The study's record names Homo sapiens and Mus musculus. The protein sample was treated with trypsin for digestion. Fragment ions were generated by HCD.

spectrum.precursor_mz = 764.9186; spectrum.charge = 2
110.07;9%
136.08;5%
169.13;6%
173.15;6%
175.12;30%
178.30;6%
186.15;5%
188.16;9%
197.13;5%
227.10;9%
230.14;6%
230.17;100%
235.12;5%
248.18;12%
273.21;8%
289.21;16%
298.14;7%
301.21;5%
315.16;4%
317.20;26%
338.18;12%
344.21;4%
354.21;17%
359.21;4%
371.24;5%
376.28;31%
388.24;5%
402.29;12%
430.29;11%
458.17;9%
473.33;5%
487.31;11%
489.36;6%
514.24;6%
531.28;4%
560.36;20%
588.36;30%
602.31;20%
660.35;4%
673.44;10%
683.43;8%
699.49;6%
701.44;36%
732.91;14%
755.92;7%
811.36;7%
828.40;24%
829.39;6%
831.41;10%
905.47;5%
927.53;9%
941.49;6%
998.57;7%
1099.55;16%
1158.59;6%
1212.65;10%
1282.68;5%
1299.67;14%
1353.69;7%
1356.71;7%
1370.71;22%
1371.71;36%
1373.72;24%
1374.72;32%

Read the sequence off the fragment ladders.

Charge 2+ and m/z 764.9186 put the neutral mass of the precursor at 1527.823 Da.

y-ion ladder, read starting at the C-terminus, from H2O plus a proton (19.018):
y1 175.12: +156.10 = R
y3 371.24: +196.12 = possibly P + V (order not shown)
y5 602.31: +231.07 = possibly A + C(+57.02) (order not shown)
y7 828.40: +226.09 = possibly E + P (order not shown)
y8 941.49: +113.09 = L/I
y10 1099.55: +158.06 = possibly A + S, or G + T (order not shown)
y11 1212.65: +113.10 = L/I
End of the y ladder to MH+: 316.18 = S with the terminal +229.16

The b-ion series, read from the N-terminus, with a start of 1.007 (one proton):
b1 317.20: +316.19 = S with the terminal +229.16
b2 430.29: +113.09 = L/I
b3 487.31: +57.02 = G
b4 588.36: +101.05 = T
b5 701.44: +113.08 = L/I
b7 927.53: +226.09 = possibly E + P (order not shown)
b8 998.57: +71.04 = A
b9 1158.59: +160.02 = C(+57.02)
The last b ion falls 352.23 short of MH+ minus water, which corresponds to a gap, not read here

Combined: (tmt)-SLGTL<gap 226.09>AC(cam)<gap 196.12>R. These steps give only the mass of each gap. Each L may be isoleucine.

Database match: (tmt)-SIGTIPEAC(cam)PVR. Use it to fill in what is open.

226.09: PE, 226.095 by calculation
196.12: PV, 196.121 by calculation
Its calculated mass is 1527.828 Da, and the precursor gives 1527.823.

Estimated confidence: near certain
Assigned peaks: 175.12 = y1 | 230.17 = intact tag | 289.21 = a1 | 298.14 = internal-PEA | 317.20 = b1 | 354.21 = y3-NH3 | 371.24 = y3 | 402.29 = a2 | 430.29 = b2 | 458.17 = internal-PEAC(cam) | 487.31 = b3 | 514.24 = y4-NH3 | 560.36 = a4 | 588.36 = b4 | 602.31 = y5 | 673.44 = a5 | 683.43 = b5-H2O | 701.44 = b5 | 755.92 = precursor-H2O 2+ | 811.36 = y7-NH3 | 828.40 = y7 | 927.53 = b7 | 941.49 = y8 | 998.57 = b8 | 1099.55 = y10 | 1158.59 = b9 | 1212.65 = y11